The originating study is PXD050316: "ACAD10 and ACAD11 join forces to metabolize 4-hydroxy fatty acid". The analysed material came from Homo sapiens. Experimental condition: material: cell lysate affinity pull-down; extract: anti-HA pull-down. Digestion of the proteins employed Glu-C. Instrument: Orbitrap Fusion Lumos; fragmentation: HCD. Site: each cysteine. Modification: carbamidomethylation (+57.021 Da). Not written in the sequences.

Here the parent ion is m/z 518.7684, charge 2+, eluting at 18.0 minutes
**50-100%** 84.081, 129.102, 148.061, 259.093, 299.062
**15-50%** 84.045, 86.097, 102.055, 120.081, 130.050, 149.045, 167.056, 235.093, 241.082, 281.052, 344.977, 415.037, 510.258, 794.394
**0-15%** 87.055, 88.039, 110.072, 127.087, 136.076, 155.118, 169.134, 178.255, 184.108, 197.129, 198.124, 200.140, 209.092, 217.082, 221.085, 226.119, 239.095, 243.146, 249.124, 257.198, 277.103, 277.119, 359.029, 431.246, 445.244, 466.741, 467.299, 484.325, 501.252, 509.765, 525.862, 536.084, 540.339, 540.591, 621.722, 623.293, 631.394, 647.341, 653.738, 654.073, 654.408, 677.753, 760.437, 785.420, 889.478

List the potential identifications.
NKKLFEEE
How sure: 0.99

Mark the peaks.
84.045 [imm E-H2O]; 84.081 [imm K-NH3]; 86.097 [imm L/I]; 87.055 [a1]; 102.055 [imm E]; 120.081 [imm F]; 130.050 [y1-H2O]; 148.061 [y1]; 226.119 [b2-NH3]; 243.146 [b2]; 259.093 [y2-H2O]; 277.103 [y2]; 445.244 [b7^2+]; 467.299 [b4-NH3]; 484.325 [b4]; 509.765 [prec-H2O^2+]; 510.258 [prec-NH3^2+]; 631.394 [b5]; 760.437 [b6]; 794.394 [y6]; 889.478 [b7]

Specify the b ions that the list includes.
b2, b4, b5, b6 and b7.

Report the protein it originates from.
Large ribosomal subunit protein bL9m (MRPL9, Q9BYD2), residues 136 to 143.

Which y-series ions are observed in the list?
y1, y2 and y6.

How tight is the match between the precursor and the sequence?
Referenced to the computed m/z of 518.7691, the error is -1.4 ppm.